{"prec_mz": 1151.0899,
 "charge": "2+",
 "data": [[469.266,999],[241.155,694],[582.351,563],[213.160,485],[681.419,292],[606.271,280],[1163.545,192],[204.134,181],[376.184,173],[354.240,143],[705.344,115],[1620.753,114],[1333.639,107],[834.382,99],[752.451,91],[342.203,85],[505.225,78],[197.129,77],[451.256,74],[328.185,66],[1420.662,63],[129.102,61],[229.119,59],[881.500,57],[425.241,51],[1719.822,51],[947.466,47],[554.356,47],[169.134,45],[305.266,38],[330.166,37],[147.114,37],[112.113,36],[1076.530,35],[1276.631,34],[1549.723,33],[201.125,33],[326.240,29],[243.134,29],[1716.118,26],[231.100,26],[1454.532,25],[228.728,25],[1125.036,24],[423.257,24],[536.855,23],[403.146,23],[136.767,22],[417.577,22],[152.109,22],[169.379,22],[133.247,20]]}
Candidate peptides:
* [+26.0157]-TLIDLVAESGISELEVTEGDGK	0.90
Precursor mass error: +0.8 ppm; Explained intensity: 92%; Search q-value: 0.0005; Organism: Cupriavidus necator; Order not fixed by the main ion series: T1-L2, G19-D20
Ion assignments:
* 147.11 = y(1) +K
* 204.13 = y(2) +G
* 376.18 = y(4) +GD
* 505.23 = y(5) +E
* 606.27 = y(6) +T
* 705.34 = y(7) +V
* 834.38 = y(8) +E
* 947.47 = y(9) +L
* 1076.53 = y(10) +E
* 1163.55 = y(11) +S
* 1276.63 = y(12) +I
* 1333.64 = y(13) +G
* 1420.66 = y(14) +S
* 1549.72 = y(15) +E
* 1620.75 = y(16) +A
* 1719.82 = y(17) +V
* 241.16 = b(2) +[+26.0157]-TL
* 354.24 = b(3) +I
* 469.27 = b(4) +D
* 582.35 = b(5) +L
* 681.42 = b(6) +V
* 752.45 = b(7) +A
* 881.50 = b(8) +E
* 129.10 = y(1)-H2O
* 451.26 = b(4)-H2O
* 213.16 = a(2)
* 326.24 = a(3)
* 554.36 = a(5)
* 201.13 = internal-IS
* 229.12 = internal-ID
* 231.10 = internal-TE
* 243.13 = internal-EL
* 328.19 = internal-DLV
* 330.17 = internal-ISE
* 342.20 = internal-LID
* 403.15 = internal-TEGD

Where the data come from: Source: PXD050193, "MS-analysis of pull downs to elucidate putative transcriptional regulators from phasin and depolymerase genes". Biological source: Cupriavidus necator H16. Recorded for this sample: strain: Re2058/pCB113 (derived from H16); material: promoter pull-down eluate from crude protein extract; medium: mineral salts medium with canola oil and urea; treatment: promoter DNA pull-down. Enzymatic digestion was performed using trypsin. For these measurements the instrument was Q Exactive HF. Multiply charged fragments may be listed at their singly charged m/z, since the data were charge-deconvoluted.